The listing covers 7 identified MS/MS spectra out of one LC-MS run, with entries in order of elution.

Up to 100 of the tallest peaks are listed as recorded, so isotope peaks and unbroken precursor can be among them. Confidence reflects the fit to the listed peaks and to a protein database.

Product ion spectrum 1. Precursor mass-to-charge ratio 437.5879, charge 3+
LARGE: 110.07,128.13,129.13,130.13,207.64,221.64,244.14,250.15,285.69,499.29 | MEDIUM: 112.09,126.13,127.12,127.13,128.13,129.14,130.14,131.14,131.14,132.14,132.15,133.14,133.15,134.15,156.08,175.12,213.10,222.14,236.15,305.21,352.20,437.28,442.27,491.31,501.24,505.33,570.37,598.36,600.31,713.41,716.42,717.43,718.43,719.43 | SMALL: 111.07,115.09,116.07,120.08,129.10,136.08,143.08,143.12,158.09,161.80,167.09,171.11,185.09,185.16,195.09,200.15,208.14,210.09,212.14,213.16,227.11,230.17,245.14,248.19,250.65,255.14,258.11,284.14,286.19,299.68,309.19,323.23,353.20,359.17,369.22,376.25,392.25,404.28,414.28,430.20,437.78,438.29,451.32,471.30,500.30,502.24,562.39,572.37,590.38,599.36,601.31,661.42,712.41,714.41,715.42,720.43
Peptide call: [TMTpro]-HGVIVAADS[Dehydrated]R (90%)
Protein match: Proteasome subunit beta type-5 (PSMB5, P28074)
Fragment annotation: 110.07 imm(H); 111.07 imm(H) isotope; 112.09 imm(R-NH3); 115.09 AA-CO internal; 126.13 reporter ion; 127.12 reporter ion; 127.13 reporter ion; 128.13 reporter ion; 128.13 reporter ion; 129.13 reporter ion; 129.14 reporter ion; 130.13 reporter ion; 130.14 reporter ion; 131.14 reporter ion; 131.14 reporter ion; 132.14 reporter ion; 132.15 reporter ion; 133.14 reporter ion; 133.15 reporter ion; 134.15 reporter ion; 143.08 AA internal; 143.12 VA-CO internal; 158.09 y1-NH3; 171.11 VA internal; 175.12 y1; 185.16 VI-CO internal; 213.16 VI internal; 221.64 b1 2+; 222.14 b1 2+ isotope; 227.11 y2-NH3; 244.14 y2; 245.14 y2 isotope; 250.15 b2 2+; 250.65 b2 2+ isotope; 258.11 AAD internal; 299.68 b3 2+; 305.21 whole tag; 359.17 y3; 414.28 a1; 430.20 y4; 442.27 b1; 471.30 a2; 499.29 b2; 500.30 b2 isotope; 501.24 y5; 502.24 y5 isotope; 570.37 a3; 598.36 b3; 599.36 b3 isotope; 600.31 y6; 601.31 y6 isotope

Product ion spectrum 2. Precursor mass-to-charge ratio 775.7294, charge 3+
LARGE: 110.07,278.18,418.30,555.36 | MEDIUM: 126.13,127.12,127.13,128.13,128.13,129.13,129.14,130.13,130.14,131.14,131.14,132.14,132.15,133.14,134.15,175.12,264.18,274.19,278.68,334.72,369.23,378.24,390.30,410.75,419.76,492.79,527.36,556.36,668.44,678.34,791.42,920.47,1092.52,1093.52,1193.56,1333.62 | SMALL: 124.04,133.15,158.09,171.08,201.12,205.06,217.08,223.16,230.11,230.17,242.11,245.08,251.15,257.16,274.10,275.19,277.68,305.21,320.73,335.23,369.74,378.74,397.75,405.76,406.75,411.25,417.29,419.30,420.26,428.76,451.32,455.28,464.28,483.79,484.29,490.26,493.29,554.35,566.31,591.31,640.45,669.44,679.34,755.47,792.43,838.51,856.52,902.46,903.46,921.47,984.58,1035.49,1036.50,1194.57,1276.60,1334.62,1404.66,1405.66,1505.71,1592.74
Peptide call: [TMTpro]-LHLSTAGM[Oxidation]TGDELSTSEVR via the M+1 peak (99%)
Protein match: Protein AHNAK2 (AHNAK2, Q8IVF2)
Fragment annotation: 110.07 imm(H); 126.13 reporter ion; 127.12 reporter ion; 127.13 reporter ion; 128.13 reporter ion; 128.13 reporter ion; 129.13 reporter ion; 129.14 reporter ion; 130.13 reporter ion; 130.14 reporter ion; 131.14 reporter ion; 131.14 reporter ion; 132.14 reporter ion; 132.15 reporter ion; 133.14 reporter ion; 133.15 reporter ion; 134.15 reporter ion; 158.09 y1-NH3; 175.12 y1; 201.12 LS internal; 205.06 GM[Oxidation] internal; 217.08 SE internal; 223.16 HL-CO internal; 230.11 TAG internal; 245.08 DE internal; 251.15 HL internal; 257.16 y2-NH3; 274.10 TGD internal; 274.19 y2; 275.19 y2 isotope; 278.18 b2 2+; 278.68 b2 2+ isotope; 305.21 whole tag; 334.72 b3 2+; 335.23 b3 2+ isotope; 369.23 b4-H2O 2+; 369.74 b4-H2O 2+ isotope; 378.24 b4 2+; 378.74 b4 2+ isotope; 390.30 a1; 418.30 b1; 419.30 b1 isotope; 419.76 b5-H2O 2+; 420.26 b5-H2O 2+ isotope; 428.76 b5 2+; 455.28 b6-H2O 2+; 464.28 b6 2+; 483.79 b7-H2O 2+; 484.29 b7-H2O 2+ isotope; 490.26 y4; 492.79 b7 2+; 493.29 b7 2+ isotope; 527.36 a2; 555.36 b2; 556.36 b2 isotope; 566.31 b8 2+; 591.31 y5; 640.45 a3; 668.44 b3; 669.44 b3 isotope; 678.34 y6; 679.34 y6 isotope; 755.47 b4; 791.42 y7; 792.43 y7 isotope; 838.51 b5-H2O; 856.52 b5; 902.46 y8-H2O; 903.46 y8-H2O isotope; 920.47 y8; 921.47 y8 isotope; 984.58 b7; 1035.49 y9; 1036.50 y9 isotope; 1092.52 y10; 1093.52 y10 isotope; 1193.56 y11; 1194.57 y11 isotope; 1276.60 y12-CH4SO; 1333.62 y13-CH4SO; 1334.62 y13-CH4SO isotope; 1404.66 y14-CH4SO; 1405.66 y14-CH4SO isotope; 1505.71 y15-CH4SO; 1592.74 y16-CH4SO

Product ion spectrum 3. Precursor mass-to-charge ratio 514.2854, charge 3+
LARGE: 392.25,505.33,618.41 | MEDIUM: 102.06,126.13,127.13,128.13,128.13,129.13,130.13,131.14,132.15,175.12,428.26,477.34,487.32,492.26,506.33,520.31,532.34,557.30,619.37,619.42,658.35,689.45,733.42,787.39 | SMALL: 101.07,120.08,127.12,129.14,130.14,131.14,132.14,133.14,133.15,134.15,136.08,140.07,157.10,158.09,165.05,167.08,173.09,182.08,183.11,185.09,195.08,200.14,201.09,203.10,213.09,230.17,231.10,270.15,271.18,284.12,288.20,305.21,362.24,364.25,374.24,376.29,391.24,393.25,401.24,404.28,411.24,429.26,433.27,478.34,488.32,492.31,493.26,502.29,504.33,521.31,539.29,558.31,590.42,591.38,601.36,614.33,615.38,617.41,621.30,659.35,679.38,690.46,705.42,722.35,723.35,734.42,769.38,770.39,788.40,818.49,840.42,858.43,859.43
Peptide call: [TMTpro]-SILAETEGM[Oxidation]LR via the M+1 peak (99%)
Protein match: Ribosome-binding protein 1 (RRBP1, Q9P2E9)
Fragment annotation: 102.06 imm(E); 126.13 reporter ion; 127.12 reporter ion; 127.13 reporter ion; 128.13 reporter ion; 128.13 reporter ion; 129.13 reporter ion; 129.14 reporter ion; 130.13 reporter ion; 130.14 reporter ion; 131.14 reporter ion; 131.14 reporter ion; 132.14 reporter ion; 132.15 reporter ion; 133.14 reporter ion; 133.15 reporter ion; 134.15 reporter ion; 158.09 y1-NH3; 173.09 AE-CO internal; 175.12 y1; 201.09 AE internal; 203.10 ET-CO internal; 213.09 ET-H2O internal; 231.10 ET internal; 271.18 y2-NH3; 288.20 y2; 305.21 whole tag; 364.25 a1; 392.25 b1; 393.25 b1 isotope; 428.26 y4-CH4SO; 429.26 y4-CH4SO isotope; 477.34 a2; 478.34 a2 isotope; 487.32 b2-H2O; 488.32 b2-H2O isotope; 492.26 y4; 493.26 y4 isotope; 505.33 b2; 506.33 b2 isotope; 557.30 y5-CH4SO; 558.31 y5-CH4SO isotope; 590.42 a3; 618.41 b3; 619.42 b3 isotope; 621.30 y5; 658.35 y6-CH4SO; 659.35 y6-CH4SO isotope; 689.45 b4; 690.46 b4 isotope; 722.35 y6; 723.35 y6 isotope; 787.39 y7-CH4SO; 788.40 y7-CH4SO isotope; 818.49 b5; 858.43 y8-CH4SO; 859.43 y8-CH4SO isotope

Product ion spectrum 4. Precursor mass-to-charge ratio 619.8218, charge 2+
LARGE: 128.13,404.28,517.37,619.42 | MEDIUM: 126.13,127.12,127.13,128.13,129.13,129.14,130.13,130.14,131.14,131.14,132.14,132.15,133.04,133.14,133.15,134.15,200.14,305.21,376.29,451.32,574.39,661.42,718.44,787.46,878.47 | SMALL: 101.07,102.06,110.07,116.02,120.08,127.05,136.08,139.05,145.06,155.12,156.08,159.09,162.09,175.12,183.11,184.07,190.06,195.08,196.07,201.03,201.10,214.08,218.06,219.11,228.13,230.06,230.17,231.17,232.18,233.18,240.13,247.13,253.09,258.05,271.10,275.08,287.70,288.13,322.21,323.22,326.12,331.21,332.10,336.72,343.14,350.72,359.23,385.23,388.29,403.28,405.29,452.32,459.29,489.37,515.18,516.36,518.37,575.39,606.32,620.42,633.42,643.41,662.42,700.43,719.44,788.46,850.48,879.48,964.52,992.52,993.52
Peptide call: [TMTpro]-VIGSGC[Carbamidomethyl]NLD (99%)
Cleavage: one end was not made by the enzyme
Fragment annotation: 126.13 reporter ion; 127.05 GS-H2O internal; 127.12 reporter ion; 127.13 reporter ion; 128.13 reporter ion; 128.13 reporter ion; 129.13 reporter ion; 129.14 reporter ion; 130.13 reporter ion; 130.14 reporter ion; 131.14 reporter ion; 131.14 reporter ion; 132.14 reporter ion; 132.15 reporter ion; 133.04 imm(C(cam)); 133.14 reporter ion; 133.15 reporter ion; 134.15 reporter ion; 145.06 GS internal; 190.06 GC[Carbamidomethyl]-CO internal; 200.14 NL-CO internal; 218.06 GC[Carbamidomethyl] internal; 228.13 NL internal; 247.13 y2; 275.08 C[Carbamidomethyl]N internal; 305.21 whole tag; 332.10 GC[Carbamidomethyl]N internal; 376.29 a1; 404.28 b1; 405.29 b1 isotope; 489.37 a2; 517.37 b2; 518.37 b2 isotope; 574.39 b3; 575.39 b3 isotope; 633.42 a4; 643.41 b4-H2O; 661.42 b4; 662.42 b4 isotope; 700.43 b5-H2O; 718.44 b5; 719.44 b5 isotope; 850.48 a6; 878.47 b6; 879.48 b6 isotope; 964.52 a7; 992.52 b7; 993.52 b7 isotope

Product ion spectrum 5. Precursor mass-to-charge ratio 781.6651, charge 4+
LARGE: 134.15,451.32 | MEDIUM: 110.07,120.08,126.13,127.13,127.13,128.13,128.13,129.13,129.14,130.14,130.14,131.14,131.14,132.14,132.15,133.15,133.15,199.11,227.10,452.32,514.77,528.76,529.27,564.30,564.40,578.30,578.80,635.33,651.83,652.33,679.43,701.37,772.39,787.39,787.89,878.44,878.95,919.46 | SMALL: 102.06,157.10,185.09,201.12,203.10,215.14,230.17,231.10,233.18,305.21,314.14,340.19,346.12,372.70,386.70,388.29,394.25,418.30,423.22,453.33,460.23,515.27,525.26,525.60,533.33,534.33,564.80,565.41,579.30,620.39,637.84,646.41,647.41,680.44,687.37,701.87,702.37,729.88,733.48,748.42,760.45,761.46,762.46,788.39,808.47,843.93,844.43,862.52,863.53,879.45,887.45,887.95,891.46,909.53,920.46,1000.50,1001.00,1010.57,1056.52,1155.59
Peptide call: [TMTpro]-SQDHFHVFVGDLSPEITTEDIK[TMTpro] via the M+1 peak (99%)
Protein match: Cytotoxic granule associated RNA binding protein TIA1 (TIA1, P31483)
Fragment annotation: 102.06 imm(E); 110.07 imm(H); 120.08 imm(F); 126.13 reporter ion; 127.13 reporter ion; 127.13 reporter ion; 128.13 reporter ion; 128.13 reporter ion; 129.13 reporter ion; 129.14 reporter ion; 130.14 reporter ion; 130.14 reporter ion; 131.14 reporter ion; 131.14 reporter ion; 132.14 reporter ion; 132.15 reporter ion; 133.15 reporter ion; 133.15 reporter ion; 134.15 reporter ion; 157.10 VG internal; 185.09 SP internal; 199.11 PE-CO internal; 201.12 LS internal; 203.10 TT internal; 215.14 IT internal; 227.10 PE internal; 231.10 TE internal; 305.21 whole tag; 314.14 SPE internal; 340.19 PEI internal; 346.12 TED internal; 386.70 b4 2+; 451.32 y1; 452.32 y1 isotope; 453.33 y1 2nd isotope; 460.23 b5 2+; 525.26 b11 3+; 525.60 b11 3+ isotope; 528.76 b6 2+; 529.27 b6 2+ isotope; 564.40 y2; 565.41 y2 isotope; 578.30 b7 2+; 578.80 b7 2+ isotope; 579.30 b7 2+ 2nd isotope; 635.33 b3; 651.83 b8 2+; 652.33 b8 2+ isotope; 679.43 y3; 680.44 y3 isotope; 701.37 b9 2+; 701.87 b9 2+ isotope; 702.37 b9 2+ 2nd isotope; 729.88 b10 2+; 772.39 b4; 787.39 b11 2+; 787.89 b11 2+ isotope; 788.39 b11 2+ 2nd isotope; 808.47 y4; 843.93 b12 2+; 844.43 b12 2+ isotope; 878.44 b13-H2O 2+; 878.95 b13-H2O 2+ isotope; 879.45 b13-H2O 2+ 2nd isotope; 887.45 b13 2+; 887.95 b13 2+ isotope; 909.53 y5; 919.46 b5; 920.46 b5 isotope; 1000.50 b15 2+; 1001.00 b15 2+ isotope; 1010.57 y6; 1056.52 b6; 1155.59 b7

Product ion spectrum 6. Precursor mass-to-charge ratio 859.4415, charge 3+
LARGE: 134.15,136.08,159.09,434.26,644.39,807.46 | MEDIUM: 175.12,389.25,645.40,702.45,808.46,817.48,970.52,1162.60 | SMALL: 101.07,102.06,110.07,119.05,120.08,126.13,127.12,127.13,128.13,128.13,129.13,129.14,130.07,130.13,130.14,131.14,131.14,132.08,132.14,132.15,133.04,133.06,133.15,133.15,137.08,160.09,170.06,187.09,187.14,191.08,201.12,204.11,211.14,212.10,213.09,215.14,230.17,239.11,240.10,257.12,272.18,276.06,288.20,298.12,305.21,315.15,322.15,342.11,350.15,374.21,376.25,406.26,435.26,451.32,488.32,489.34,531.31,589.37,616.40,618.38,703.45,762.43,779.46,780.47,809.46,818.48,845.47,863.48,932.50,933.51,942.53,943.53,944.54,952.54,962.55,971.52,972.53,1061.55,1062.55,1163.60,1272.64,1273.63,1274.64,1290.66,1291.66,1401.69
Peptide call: [TMTpro]-EPLYYWQQTEDDLTVTIR via the M+2 peak (99%)
Protein match: NudC domain-containing protein 1 (NUDCD1, Q96RS6)
Fragment annotation: 101.07 imm(Q); 102.06 imm(E); 126.13 reporter ion; 127.12 reporter ion; 127.13 reporter ion; 128.13 reporter ion; 128.13 reporter ion; 129.13 reporter ion; 129.14 reporter ion; 130.13 reporter ion; 130.14 reporter ion; 131.14 reporter ion; 131.14 reporter ion; 132.14 reporter ion; 132.15 reporter ion; 133.15 reporter ion; 133.15 reporter ion; 134.15 reporter ion; 136.08 imm(Y); 137.08 imm(Y) isotope; 159.09 imm(W); 160.09 imm(W) isotope; 175.12 y1; 187.14 LT-CO internal; 201.12 TV internal; 211.14 PL internal; 215.14 LT internal; 257.12 QQ internal; 288.20 y2; 305.21 whole tag; 315.15 WQ internal; 322.15 YW-CO internal; 350.15 YW internal; 374.21 PLY internal; 389.25 y3; 406.26 a1; 434.26 b1; 435.26 b1 isotope; 488.32 y4; 531.31 b2; 589.37 y5; 616.40 a3; 644.39 b3; 645.40 b3 isotope; 702.45 y6; 703.45 y6 isotope; 779.46 a4; 780.47 a4 isotope; 807.46 b4; 808.46 b4 isotope; 809.46 b4 2nd isotope; 817.48 y7; 818.48 y7 isotope; 932.50 y8; 933.51 y8 isotope; 942.53 a5; 943.53 a5 isotope; 944.54 a5 2nd isotope; 970.52 b5; 971.52 b5 isotope; 972.53 b5 2nd isotope; 1061.55 y9; 1062.55 y9 isotope; 1162.60 y10; 1163.60 y10 isotope; 1272.64 y11-H2O; 1273.63 y11-NH3; 1274.64 y11-NH3 isotope; 1290.66 y11; 1291.66 y11 isotope; 1401.69 y12-NH3

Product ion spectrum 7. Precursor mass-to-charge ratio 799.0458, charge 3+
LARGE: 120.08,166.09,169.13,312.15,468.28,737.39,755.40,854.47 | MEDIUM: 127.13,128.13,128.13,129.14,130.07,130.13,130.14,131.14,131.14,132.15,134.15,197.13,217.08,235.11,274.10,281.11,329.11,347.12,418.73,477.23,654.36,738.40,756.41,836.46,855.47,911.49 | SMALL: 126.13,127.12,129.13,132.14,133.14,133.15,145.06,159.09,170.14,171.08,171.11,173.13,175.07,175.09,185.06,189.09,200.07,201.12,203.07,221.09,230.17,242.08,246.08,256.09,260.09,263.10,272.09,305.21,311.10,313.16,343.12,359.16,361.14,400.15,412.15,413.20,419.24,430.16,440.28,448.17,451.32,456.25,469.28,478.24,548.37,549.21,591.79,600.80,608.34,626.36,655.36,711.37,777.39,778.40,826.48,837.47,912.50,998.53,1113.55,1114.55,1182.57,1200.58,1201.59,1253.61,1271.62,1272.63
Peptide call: [TMTpro]-YWTVGSDSAVTSSGDTPVDF (99%)
Protein match: Fascin (FSCN1, Q16658)
Cleavage: one end was not made by the enzyme
Fragment annotation: 120.08 imm(F); 126.13 reporter ion; 127.12 reporter ion; 127.13 reporter ion; 128.13 reporter ion; 128.13 reporter ion; 129.13 reporter ion; 129.14 reporter ion; 130.13 reporter ion; 130.14 reporter ion; 131.14 reporter ion; 131.14 reporter ion; 132.14 reporter ion; 132.15 reporter ion; 133.14 reporter ion; 133.15 reporter ion; 134.15 reporter ion; 145.06 GS internal; 159.09 imm(W); 166.09 y1; 169.13 PV-CO internal; 170.14 PV-CO internal isotope; 171.08 TS-H2O internal; 171.11 AV internal; 173.13 TV-CO internal; 175.07 SS internal; 185.06 SD-H2O internal; 189.09 TS internal; 197.13 PV internal; 201.12 TV internal; 203.07 SD internal; 217.08 DT internal; 242.08 GSD-H2O internal; 256.09 DSA-H2O internal; 260.09 GSD internal; 263.10 y2-H2O; 274.10 DSA internal; 281.11 y2; 305.21 whole tag; 312.15 PVD internal; 313.16 PVD internal isotope; 347.12 GSDS internal; 359.16 VGSD internal; 361.14 SDSA internal; 413.20 DTPV internal; 440.28 a1; 468.28 b1; 469.28 b1 isotope; 477.23 y4; 478.24 y4 isotope; 626.36 a2; 654.36 b2; 655.36 b2 isotope; 737.39 b3-H2O; 738.40 b3-H2O isotope; 755.40 b3; 756.41 b3 isotope; 826.48 a4; 836.46 b4-H2O; 837.47 b4-H2O isotope; 854.47 b4; 855.47 b4 isotope; 911.49 b5; 912.50 b5 isotope; 998.53 b6; 1113.55 b7; 1114.55 b7 isotope; 1182.57 b8-H2O; 1200.58 b8; 1201.59 b8 isotope; 1253.61 b9-H2O; 1271.62 b9; 1272.63 b9 isotope

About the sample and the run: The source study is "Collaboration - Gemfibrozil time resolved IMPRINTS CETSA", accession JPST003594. Taxonomy: Homo sapiens. Time-resolved IMPRINTS-CETSA (thermal shift proteomics) study of PC3 prostate cancer cells treated with 1 mM gemfibrozil, to find proteins whose thermal stability changes over time after treatment. DMSO control and four treatment times (30 min, 2 h, 6 h, 12 h) in three biological replicates were TMT16-multiplexed per heating temperature and fractionated before LC-MS. Sample details: strain: PC3; fraction: 7. Protein cleavage by trypsin. How were the spectra acquired? On Q Exactive, using HCD.